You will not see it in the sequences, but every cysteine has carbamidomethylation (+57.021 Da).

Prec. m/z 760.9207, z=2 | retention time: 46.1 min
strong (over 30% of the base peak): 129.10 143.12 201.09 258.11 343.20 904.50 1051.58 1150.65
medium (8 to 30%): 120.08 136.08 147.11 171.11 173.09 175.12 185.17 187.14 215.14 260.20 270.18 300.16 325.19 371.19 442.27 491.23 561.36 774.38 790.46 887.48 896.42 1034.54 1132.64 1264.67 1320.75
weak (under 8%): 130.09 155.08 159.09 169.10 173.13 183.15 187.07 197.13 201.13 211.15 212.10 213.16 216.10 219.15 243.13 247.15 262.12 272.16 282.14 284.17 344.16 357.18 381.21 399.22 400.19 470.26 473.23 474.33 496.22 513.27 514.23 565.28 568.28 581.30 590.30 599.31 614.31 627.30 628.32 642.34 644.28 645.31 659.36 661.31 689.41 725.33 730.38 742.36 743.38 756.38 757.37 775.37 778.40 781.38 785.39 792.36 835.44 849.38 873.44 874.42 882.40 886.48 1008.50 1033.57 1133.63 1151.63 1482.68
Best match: AEGIVFNTQSTIKL
Estimated probability: 0.99
Next best: none in contention
Molecular formula: C68H113N17O22
Calculated monoisotopic mass: 1519.8246 Da
Error: +1.5 ppm
Explained intensity: 63%
Cleavages seen: 10 of 13
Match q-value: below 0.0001
Protein's organism: Mus musculus
Neutral mass: 1519.827 Da
Residues the ladder does not order: A1-E2, T11-I12, K13-L14
Assignments:
- 260.20: y2
- 474.33: y4
- 561.36: y5
- 689.41: y6
- 790.46: y7
- 904.50: y8
- 1051.58: y9
- 1150.65: y10
- 1320.75: y12
- 201.09: b2
- 258.11: b3
- 371.19: b4
- 470.26: b5
- 887.48: y8-NH3
- 1033.57: y9-H2O
- 1034.54: y9-NH3
- 1132.64: y10-H2O
- 1133.63: y10-NH3
- 599.31: b6-H2O
- 173.09: a2
- 343.20: a4
- 442.27: a5
- 143.12: int GI-CO
- 171.11: int GI
- 185.17: int IV-CO
- 187.07: int EG
- 187.14: int TI-CO
- 197.13: int TI-H2O
- 213.16: int IV
- 215.14: int TI
- 216.10: int NT
- 270.18: int GIV
- 300.16: int EGI
- 120.08: imm. F

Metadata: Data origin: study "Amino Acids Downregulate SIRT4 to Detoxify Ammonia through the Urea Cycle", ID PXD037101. Source species: Mus musculus. The sample: material: liver; extract: carbamyl-lysine peptide immunoenrichment. Protein cleavage by trypsin. Spectra were recorded on Orbitrap Fusion Lumos using HCD fragmentation.